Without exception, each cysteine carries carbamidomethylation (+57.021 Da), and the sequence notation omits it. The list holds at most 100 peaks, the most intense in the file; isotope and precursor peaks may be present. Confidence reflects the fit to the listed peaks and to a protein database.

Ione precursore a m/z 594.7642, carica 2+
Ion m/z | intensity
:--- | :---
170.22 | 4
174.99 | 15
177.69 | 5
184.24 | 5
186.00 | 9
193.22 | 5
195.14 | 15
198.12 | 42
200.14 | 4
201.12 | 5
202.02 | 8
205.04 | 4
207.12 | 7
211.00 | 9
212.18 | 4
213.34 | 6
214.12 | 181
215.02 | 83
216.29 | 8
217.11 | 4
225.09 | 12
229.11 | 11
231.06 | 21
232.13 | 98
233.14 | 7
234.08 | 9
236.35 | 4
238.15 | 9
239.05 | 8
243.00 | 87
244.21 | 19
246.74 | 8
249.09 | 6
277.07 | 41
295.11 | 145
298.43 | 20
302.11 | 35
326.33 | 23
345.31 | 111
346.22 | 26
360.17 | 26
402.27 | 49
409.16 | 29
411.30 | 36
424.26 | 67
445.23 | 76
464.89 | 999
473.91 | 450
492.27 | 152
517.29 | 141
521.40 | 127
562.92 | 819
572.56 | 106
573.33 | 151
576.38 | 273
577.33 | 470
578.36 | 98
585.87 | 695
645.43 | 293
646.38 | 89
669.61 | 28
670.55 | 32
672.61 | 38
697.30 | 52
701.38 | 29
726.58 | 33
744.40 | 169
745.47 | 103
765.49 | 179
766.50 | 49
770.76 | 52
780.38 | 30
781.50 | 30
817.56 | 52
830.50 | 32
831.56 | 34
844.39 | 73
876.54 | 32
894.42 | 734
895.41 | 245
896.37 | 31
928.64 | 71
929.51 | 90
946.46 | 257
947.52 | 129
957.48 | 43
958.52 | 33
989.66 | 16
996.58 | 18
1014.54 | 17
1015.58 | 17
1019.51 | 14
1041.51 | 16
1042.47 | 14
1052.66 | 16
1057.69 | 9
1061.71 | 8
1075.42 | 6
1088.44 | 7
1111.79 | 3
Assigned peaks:
m/z 232.13: y2 +GR
m/z 345.31: y3 +I
m/z 492.27: y4 +M(ox)
m/z 765.49: y6 +CL
m/z 894.42: y7 +E
m/z 521.40: y8^2 +M(ox)
m/z 295.11: b2 +FM(ox)
m/z 424.26: b3 +E
m/z 697.30: b5 +CL
m/z 844.39: b6 +M(ox)
m/z 957.48: b7 +I
m/z 214.12: y2-H2O
m/z 876.54: y7-H2O
m/z 277.07: b2-H2O
m/z 585.87: prec-H2O^2
m/z 766.50: y6 isotope
m/z 895.41: y7 isotope
m/z 958.52: b7 isotope
Best candidate: FM(ox)ECLM(ox)IGR (prob. 99%)
Calculated monoisotopic mass: 1187.5137 Da
Intensity explained: 34%
Protein: Integrator complex subunit 3 (INTS3, Q68E01)
Location: 245-253
Organism: Homo sapiens
Precursor neutral mass: 1187.514 Da
Residues the ladder does not order: C4-L5, G8-R9

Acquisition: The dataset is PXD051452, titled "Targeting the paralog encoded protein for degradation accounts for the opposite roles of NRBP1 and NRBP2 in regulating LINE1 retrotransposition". Organism: Homo sapiens. Sample details: strain: MCF-7; material: cells; extract: immunoprecipitate, in-gel trypsin digest. Protease for the digest: trypsin. MS2 resolution: low (0.5 m/z tolerance).